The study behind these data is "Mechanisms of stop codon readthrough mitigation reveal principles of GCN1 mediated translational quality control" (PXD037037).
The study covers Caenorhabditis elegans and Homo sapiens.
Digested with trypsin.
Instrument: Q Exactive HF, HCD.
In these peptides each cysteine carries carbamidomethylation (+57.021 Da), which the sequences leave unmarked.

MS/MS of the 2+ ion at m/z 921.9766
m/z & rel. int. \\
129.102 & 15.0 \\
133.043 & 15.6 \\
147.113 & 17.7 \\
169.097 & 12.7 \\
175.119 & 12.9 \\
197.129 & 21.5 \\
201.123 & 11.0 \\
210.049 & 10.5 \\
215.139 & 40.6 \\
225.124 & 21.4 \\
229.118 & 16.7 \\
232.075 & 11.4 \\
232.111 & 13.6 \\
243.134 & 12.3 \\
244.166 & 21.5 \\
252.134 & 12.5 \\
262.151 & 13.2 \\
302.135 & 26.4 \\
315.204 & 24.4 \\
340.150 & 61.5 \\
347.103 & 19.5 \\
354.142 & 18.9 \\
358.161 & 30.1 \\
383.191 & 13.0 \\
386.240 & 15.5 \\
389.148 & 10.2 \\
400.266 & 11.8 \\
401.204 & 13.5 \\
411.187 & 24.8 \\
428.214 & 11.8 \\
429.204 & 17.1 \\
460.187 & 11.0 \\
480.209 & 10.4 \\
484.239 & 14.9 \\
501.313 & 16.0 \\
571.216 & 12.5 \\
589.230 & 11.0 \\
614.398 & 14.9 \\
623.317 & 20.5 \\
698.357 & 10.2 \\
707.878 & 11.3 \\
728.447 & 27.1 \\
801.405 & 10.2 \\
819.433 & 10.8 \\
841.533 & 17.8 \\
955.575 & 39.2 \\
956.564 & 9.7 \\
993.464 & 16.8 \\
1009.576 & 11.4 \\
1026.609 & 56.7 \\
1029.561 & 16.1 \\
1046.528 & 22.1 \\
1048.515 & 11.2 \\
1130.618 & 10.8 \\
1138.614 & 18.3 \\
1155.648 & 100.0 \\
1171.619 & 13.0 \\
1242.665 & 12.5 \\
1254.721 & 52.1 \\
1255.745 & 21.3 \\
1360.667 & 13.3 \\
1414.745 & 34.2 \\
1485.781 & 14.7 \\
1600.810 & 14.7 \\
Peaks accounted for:
* 1155.65 = y10
* 340.15 = b3-18
* 1026.61 = y9
* 1254.72 = y11
* 215.14 = a2
* 955.58 = y8
* 1414.75 = y12
* 358.16 = b3
* 728.45 = y6
* 411.19 = b4-18
* 244.17 = y2
* 225.12 = b2-18
* 347.10 = internal DAC
* 1138.61 = y10-17
* 841.53 = y7
* 147.11 = y1
* 429.20 = b4
* 229.12 = internal LD
* 501.31 = y4
* 133.04 = C(cam) immonium
* 129.10 = y1-18
* 614.40 = y5
* 1600.81 = y14
* 1485.78 = y13
* 401.20 = a4
* 571.22 = b5-18
* 243.13 = b2
* 428.21 = internal EANL
* 400.27 = y3
* 1009.58 = y9-17
* 232.08 = internal AC
* 707.88 = y12^2+
* 460.19 = internal LDAC
* 201.12 = internal LD-28
* 589.23 = b5
* 389.15 = internal CVE
Top candidate: ELDACVEANLNLTRPK, confident, 99%
Modifications: only the fixed ones; Molecular formula: C77H131N23O27S; Explained intensity: 67%; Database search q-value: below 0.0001; Protein: NADH dehydrogenase [ubiquinone] 1 alpha subcomplex subunit 8 (ndua-8, Q9BL03); Protein's organism: Caenorhabditis elegans; Observed mass: 1841.939 Da; Residues whose order the peaks leave open: E1-L2